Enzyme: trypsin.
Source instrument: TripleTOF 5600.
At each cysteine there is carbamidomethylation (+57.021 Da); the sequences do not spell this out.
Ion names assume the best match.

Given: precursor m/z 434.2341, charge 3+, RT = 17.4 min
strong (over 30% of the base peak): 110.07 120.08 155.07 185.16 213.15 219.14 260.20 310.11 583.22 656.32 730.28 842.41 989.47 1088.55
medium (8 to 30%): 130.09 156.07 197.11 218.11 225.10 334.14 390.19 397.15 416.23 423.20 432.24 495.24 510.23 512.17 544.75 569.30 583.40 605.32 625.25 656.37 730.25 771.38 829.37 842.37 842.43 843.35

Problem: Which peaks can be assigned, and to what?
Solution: y2 +LK (260.20); y4 +GD (432.24); y5 +H (569.30); y7 +DS (771.38); y8 +A (842.41); y9 +F (989.47); y9++ (495.24); y10 +V (1088.55); a2 (185.16); int FAD (334.14); int DSHG (397.15); imm(H) (110.07); imm(F) (120.08)

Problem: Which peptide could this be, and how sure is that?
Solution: LVVFADSHGDLK - very high

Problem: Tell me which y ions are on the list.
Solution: y2, y4, y5, y7, y8, y9 and y10.